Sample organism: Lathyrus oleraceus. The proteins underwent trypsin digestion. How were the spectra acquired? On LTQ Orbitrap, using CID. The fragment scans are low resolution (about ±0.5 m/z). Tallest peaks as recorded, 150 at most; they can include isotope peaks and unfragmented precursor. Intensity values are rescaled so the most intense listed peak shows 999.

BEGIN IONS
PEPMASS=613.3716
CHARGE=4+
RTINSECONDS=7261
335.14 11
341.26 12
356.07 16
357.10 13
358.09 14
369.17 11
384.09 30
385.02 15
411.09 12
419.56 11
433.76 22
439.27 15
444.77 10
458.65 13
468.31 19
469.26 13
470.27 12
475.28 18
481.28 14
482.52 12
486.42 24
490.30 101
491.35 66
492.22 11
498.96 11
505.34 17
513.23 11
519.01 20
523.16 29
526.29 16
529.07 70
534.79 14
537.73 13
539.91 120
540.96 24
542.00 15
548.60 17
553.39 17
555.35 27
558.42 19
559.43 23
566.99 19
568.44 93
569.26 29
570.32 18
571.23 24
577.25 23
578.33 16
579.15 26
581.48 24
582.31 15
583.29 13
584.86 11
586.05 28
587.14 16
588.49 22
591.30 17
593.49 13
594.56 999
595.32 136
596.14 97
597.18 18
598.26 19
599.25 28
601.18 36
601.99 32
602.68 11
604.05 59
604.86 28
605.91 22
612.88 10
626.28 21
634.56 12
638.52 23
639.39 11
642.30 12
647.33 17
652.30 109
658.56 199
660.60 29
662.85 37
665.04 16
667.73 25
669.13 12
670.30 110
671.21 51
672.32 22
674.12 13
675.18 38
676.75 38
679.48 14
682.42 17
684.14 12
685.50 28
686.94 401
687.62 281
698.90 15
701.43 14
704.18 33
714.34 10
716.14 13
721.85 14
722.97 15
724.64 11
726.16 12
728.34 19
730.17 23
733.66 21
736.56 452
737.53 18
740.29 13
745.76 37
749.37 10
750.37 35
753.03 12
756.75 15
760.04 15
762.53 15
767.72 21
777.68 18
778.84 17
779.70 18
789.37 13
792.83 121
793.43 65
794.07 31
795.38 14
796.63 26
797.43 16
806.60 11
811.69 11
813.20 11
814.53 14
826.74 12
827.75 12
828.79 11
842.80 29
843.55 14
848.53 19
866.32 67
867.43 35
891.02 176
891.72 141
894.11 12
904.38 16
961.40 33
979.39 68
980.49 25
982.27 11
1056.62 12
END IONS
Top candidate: ALGVETVPVLVGPVSYLLLSKPAK - 0.99
Molecular formula: C116H196N26O31; Explained intensity: 50%; Cleavages seen: 6 of 23; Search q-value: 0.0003; Stretches of unproven order: A1-T6, P8-V9, P13-K24
What each peak is: 490.30 -> b10++; 539.91 -> b11++; 568.44 -> b12++; 571.23 -> b6; 594.56 -> y17+++; 652.30 -> b7-H2O; 658.56 -> y12++; 670.30 -> b7; 671.21 -> b7 iso1; 686.94 -> y13++; 736.56 -> y14++; 792.83 -> y15++; 866.32 -> b9; 867.43 -> b9 iso1; 891.02 -> y17++; 979.39 -> b10; 980.49 -> b10 iso1